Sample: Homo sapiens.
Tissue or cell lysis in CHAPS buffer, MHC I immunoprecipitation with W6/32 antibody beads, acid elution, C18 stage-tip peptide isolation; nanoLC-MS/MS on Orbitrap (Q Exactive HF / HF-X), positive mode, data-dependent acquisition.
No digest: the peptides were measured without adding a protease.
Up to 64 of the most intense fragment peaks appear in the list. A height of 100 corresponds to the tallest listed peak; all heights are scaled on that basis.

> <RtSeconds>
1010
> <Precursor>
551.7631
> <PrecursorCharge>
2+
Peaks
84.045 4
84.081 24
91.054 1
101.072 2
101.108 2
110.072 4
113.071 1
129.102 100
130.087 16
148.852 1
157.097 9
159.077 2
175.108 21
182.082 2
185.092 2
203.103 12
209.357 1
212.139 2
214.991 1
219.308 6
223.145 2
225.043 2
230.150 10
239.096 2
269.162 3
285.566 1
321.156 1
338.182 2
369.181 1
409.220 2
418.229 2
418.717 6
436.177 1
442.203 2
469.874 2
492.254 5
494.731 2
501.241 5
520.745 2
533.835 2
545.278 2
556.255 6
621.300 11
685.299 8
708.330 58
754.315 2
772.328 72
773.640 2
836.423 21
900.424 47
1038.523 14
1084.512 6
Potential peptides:
  TTKSEM[Oxidation]ARY, 0.99
PTMs: oxidation on M6; Theoretical neutral mass: 1101.5125 Da; Explained intensity: 60%; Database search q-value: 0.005; Protein's organism: Homo sapiens; Neutral mass: 1101.512 Da; Residues the ladder does not order: none
Peak identities:
| m/z | ion |
|---|---|
| 772.33 | y6+ |
| 708.33 | y6-CH4SO+ |
| 900.42 | y7+ |
| 84.08 | imm K-NH3 |
| 175.11 | a2+ |
| 836.42 | y7-CH4SO+ |
| 203.10 | b2+ |
| 621.30 | y5-CH4SO+ |
| 685.30 | y5+ |
| 556.26 | y4+ |
| 501.24 | y8++ |
| 492.25 | y4-CH4SO+ |
| 84.05 | imm E-H2O |
| 418.23 | b4+ |
| 338.18 | y2+ |
| 409.22 | y3+ |
| 754.32 | y6-H2O+ |
| 182.08 | y1+ |
| 442.20 | y7-NH3++ |
| 101.11 | imm K |
| 185.09 | b2-H2O+ |
| 321.16 | y2-NH3+ |